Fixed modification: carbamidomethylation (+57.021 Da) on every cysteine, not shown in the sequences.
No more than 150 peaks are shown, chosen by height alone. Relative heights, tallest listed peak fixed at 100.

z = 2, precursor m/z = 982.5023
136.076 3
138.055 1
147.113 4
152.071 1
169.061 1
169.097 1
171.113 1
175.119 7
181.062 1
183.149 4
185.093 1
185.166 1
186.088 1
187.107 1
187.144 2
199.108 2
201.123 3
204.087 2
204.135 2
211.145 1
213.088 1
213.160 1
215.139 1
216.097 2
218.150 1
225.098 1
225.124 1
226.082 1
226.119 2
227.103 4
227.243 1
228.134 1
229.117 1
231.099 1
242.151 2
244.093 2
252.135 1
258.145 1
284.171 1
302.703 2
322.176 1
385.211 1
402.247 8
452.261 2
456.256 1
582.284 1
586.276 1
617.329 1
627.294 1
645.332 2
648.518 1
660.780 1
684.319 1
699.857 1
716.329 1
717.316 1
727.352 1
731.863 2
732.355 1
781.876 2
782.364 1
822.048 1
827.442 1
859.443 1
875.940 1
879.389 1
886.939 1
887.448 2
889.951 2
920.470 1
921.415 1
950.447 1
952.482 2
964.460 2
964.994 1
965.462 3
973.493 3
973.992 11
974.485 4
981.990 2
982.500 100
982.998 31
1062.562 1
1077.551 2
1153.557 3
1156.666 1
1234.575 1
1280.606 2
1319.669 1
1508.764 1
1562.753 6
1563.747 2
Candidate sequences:
1. GRLENQLHELEQDLNR, probability 0.90
Chemical formula: C81H134N28O29
Theoretical neutral mass: 1962.9872 Da
Precursor error: +1.5 ppm
Matched intensity: 63%
Protein match: Myosin-11 (nmy-1, Q20641)
Observed mass: 1962.990 Da
Identified fragments:
175.119: y1
402.247: y3
456.256: b4
645.332: y5
781.876: b13²⁺
875.940: y14²⁺
886.939: b15-NH3²⁺
887.448: y7
973.493: prec-H2O²⁺
973.992: prec-NH3²⁺
974.485: prec-NH3²⁺ M+1
982.500: prec²⁺
982.998: prec²⁺ M+1
1077.551: b9
1153.557: y9
1319.669: b11
1508.764: y12
1562.753: b13
1563.747: b13 M+1

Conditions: The study covers Caenorhabditis elegans and Homo sapiens. The proteins were cleaved with trypsin. Precursors were fragmented using HCD; instrument: Q Exactive HF.